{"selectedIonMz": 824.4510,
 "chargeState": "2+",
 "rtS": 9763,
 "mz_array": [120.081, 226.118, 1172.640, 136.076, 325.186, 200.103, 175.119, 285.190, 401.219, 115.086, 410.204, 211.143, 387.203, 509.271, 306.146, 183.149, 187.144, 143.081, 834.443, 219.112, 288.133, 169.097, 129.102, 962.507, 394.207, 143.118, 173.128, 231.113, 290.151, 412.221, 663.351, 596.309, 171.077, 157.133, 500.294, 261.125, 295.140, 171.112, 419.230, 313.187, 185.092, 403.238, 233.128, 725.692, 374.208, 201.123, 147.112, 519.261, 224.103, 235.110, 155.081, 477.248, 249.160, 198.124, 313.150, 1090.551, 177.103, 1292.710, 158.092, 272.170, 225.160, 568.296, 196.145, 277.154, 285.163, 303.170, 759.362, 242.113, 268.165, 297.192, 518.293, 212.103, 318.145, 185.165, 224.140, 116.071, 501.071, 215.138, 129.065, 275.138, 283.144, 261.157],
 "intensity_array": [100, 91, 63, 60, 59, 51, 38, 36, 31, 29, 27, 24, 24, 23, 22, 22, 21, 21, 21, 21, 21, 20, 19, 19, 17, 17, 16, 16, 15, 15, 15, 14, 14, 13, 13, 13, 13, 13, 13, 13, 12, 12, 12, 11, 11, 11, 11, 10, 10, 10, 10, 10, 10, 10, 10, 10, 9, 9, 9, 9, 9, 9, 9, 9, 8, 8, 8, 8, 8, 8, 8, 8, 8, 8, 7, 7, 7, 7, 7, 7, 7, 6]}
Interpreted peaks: 115.09 -> a2 | 120.08 -> F immonium | 136.08 -> Y immonium | 143.08 -> b2 | 158.09 -> y1-NH3 | 175.12 -> y1 | 200.10 -> b3 | 285.19 -> a4 | 313.19 -> b4 | 374.21 -> internal-LYP | 834.44 -> y8 | 962.51 -> y9 | 1172.64 -> y11
Best match: AAGLYPLQGAAAELFR
ID confidence: 0.90
Calculated monoisotopic mass: 1646.8780 Da
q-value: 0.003
Source protein: EF-hand domain-containing protein (CHLRE_14g609202v5, A0A2K3CX80)
Protein positions: 627-642
Neutral mass: 1646.887 Da
Residues whose order the peaks leave open: P6-L7, G9-F15

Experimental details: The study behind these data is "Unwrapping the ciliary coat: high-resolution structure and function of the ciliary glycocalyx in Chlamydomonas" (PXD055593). The sample analysed here came from Chlamydomonas reinhardtii. Sample details: strain: M32; genotype: wild type; material: isolated cilia. Protease: trypsin. Spectra were recorded on Q Exactive HF using HCD fragmentation.